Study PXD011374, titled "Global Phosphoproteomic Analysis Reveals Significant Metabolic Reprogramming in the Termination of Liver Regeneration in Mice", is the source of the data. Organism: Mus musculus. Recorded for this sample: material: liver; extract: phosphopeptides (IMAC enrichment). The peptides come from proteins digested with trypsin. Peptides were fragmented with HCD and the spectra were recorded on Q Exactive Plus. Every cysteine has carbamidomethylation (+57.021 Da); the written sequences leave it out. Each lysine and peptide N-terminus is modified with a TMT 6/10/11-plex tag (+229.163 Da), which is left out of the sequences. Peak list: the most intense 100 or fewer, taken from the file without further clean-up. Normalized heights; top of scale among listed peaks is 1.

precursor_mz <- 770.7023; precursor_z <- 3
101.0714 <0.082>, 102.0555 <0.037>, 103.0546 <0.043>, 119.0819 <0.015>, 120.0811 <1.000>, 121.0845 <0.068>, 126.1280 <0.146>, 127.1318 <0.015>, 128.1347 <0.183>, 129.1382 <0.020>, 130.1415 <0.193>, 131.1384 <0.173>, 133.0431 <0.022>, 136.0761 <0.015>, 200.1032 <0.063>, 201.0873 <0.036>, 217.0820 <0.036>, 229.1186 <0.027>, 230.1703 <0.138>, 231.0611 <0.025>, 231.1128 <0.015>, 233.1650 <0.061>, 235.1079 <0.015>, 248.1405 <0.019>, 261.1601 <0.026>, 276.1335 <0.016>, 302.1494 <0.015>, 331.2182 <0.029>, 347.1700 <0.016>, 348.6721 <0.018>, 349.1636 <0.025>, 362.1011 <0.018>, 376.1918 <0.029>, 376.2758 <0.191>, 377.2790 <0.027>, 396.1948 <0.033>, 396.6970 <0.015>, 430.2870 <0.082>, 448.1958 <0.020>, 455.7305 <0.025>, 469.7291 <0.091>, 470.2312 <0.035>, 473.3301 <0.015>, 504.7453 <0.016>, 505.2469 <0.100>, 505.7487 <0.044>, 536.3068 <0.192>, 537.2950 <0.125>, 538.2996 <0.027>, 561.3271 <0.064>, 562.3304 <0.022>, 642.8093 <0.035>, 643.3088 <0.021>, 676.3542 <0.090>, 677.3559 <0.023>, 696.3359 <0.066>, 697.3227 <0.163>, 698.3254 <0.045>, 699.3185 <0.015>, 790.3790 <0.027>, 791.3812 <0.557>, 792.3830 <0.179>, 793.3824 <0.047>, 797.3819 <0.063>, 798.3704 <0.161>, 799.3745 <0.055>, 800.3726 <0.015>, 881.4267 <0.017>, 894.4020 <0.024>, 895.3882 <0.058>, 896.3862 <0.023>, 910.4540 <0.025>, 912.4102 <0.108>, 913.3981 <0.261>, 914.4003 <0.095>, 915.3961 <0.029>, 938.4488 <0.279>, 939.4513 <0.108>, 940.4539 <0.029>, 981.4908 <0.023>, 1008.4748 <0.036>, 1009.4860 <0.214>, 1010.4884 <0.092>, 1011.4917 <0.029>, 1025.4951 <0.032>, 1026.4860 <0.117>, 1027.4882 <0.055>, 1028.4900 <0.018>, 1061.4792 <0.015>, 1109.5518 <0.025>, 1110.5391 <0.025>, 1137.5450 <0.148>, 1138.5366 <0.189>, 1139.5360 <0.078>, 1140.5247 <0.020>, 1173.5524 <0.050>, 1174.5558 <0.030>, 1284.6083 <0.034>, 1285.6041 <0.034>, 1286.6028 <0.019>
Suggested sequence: TVMDDFAQFLDTCCK isolated at M+1
Probability: 0.85
Modified residues: only the fixed ones
Molecular formula: C94[13C]8H159N21[15N]2O31S3
Monoisotopic mass: 2308.0944 Da
Intensity explained: 70%
Backbone bonds with an ion: 14 of 14
Protein match: Albumin (Alb, P07724)
Order not fixed by the main ion series: none
Peak annotations:
101.0714,imm. Q
120.0811,imm. F
121.0845,imm. F 13C
126.1280,reporter ion
127.1318,reporter ion
128.1347,reporter ion
129.1382,reporter ion
130.1415,reporter ion
131.1384,reporter ion
133.0431,imm. C(cam)
200.1032,internal AQ
217.0820,internal DT
229.1186,internal LD
230.1703,tag ion
231.0611,internal DD
233.1650,internal FL-CO
248.1405,internal QF-CO
261.1601,internal FL
276.1335,internal QF
331.2182,b1
347.1700,internal FAQ
348.6721,y3^2
362.1011,internal MDD
376.2758,y1
377.2790,y1 13C
430.2870,b2
448.1958,y5-NH3^2
536.3068,y2
561.3271,b3
562.3304,b3 13C
676.3542,b4
677.3559,b4 13C
696.3359,y3
791.3812,b5
792.3830,b5 13C
793.3824,b5 13C2
797.3819,y4
894.4020,y5-H2O
895.3882,y5-NH3
896.3862,y5-NH3 13C
910.4540,a6
912.4102,y5
938.4488,b6
939.4513,b6 13C
940.4539,b6 13C2
981.4908,a7
1008.4748,y6-NH3
1009.4860,b7
1010.4884,b7 13C
1011.4917,b7 13C2
1025.4951,y6
1109.5518,a8
1137.5450,b8
1284.6083,b9
1285.6041,b9 13C
1286.6028,b9 13C2